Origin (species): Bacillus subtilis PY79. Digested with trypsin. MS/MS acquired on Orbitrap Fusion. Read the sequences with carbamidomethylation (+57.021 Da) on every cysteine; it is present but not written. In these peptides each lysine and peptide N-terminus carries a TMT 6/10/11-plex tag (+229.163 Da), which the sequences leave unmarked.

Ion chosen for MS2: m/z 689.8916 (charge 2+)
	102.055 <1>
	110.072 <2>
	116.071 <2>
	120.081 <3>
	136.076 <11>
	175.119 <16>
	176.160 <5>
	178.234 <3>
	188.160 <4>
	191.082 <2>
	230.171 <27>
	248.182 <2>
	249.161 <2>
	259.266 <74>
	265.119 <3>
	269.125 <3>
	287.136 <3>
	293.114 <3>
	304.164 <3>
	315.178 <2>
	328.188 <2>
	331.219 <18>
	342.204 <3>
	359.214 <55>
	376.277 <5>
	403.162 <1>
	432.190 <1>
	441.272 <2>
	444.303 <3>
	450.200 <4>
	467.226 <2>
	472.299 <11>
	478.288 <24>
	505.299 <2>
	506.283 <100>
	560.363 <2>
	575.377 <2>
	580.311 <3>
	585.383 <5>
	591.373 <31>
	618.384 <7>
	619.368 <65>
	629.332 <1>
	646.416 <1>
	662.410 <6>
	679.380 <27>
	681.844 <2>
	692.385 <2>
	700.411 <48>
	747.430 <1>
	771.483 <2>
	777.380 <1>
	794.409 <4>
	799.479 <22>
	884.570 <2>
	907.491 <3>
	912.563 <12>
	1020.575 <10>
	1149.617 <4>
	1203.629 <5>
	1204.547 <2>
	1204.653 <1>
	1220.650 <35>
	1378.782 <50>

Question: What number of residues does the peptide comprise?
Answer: Peptide length = 9 residues.

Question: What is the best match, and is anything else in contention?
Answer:
* ELIDVLYER	0.99

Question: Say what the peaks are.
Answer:
* 102.055 = imm(E)
* 136.076 = imm(Y)
* 175.119 = y1
* 230.171 = whole tag
* 287.136 = y2-NH3
* 304.164 = y2
* 328.188 = int. IDV
* 331.219 = a1
* 342.204 = int. LID
* 359.214 = b1
* 441.272 = int. LIDV
* 444.303 = a2
* 450.200 = y3-NH3
* 467.226 = y3
* 472.299 = b2
* 580.311 = y4
* 585.383 = b3
* 679.380 = y5
* 700.411 = b4
* 771.483 = a5
* 777.380 = y6-NH3
* 794.409 = y6
* 799.479 = b5
* 884.570 = a6
* 907.491 = y7
* 912.563 = b6
* 1020.575 = y8
* 1378.782 = prec